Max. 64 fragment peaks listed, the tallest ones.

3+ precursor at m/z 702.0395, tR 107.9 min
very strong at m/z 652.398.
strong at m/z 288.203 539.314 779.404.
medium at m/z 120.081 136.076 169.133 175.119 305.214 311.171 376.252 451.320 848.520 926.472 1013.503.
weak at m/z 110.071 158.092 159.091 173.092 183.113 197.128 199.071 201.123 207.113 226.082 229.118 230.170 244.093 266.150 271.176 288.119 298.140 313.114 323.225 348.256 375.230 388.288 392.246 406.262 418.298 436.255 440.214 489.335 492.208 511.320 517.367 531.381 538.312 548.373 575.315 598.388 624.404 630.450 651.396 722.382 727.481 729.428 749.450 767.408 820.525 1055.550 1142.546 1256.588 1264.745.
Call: (tmtpro)-AYLPVNESFGFTADLR [0.99]
Mods: a TMTpro tag on the N-terminus
Formula: C91[13C]7H147N21[15N]2O28
Mass error: +0.2 ppm
Matched intensity: 78%
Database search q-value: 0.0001
Protein's organism: Mus musculus
Interpreted peaks: 120.081 immonium F, 136.076 immonium Y, 158.092 y1-17, 169.133 int. PV-28, 173.092 int. TA, 175.119 y1, 197.128 int. PV, 201.123 int. DL-28, 226.082 int. NE-18, 229.118 int. DL, 244.093 int. NE, 271.176 y2-17, 288.119 int. TAD, 288.203 y2, 305.214 cleaved tag, 311.171 int. PVN, 348.256 a1, 376.252 b1, 440.214 int. PVNE, 511.320 a2, 539.314 b2, 575.315 y5, 624.404 a3, 652.398 b3, 722.382 y6, 749.450 b4, 779.404 y7, 820.525 a5, 848.520 b5, 926.472 y8, 1013.503 y9, 1142.546 y10, 1256.588 y11

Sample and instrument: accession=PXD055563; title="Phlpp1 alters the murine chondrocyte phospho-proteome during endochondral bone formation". The biological material was derived from Mus musculus. Conditions of this sample: material: chondrocytes; extract: total protein (unenriched); fraction: 08. The digest was prepared with trypsin. Instrument of acquisition: Orbitrap Fusion Lumos.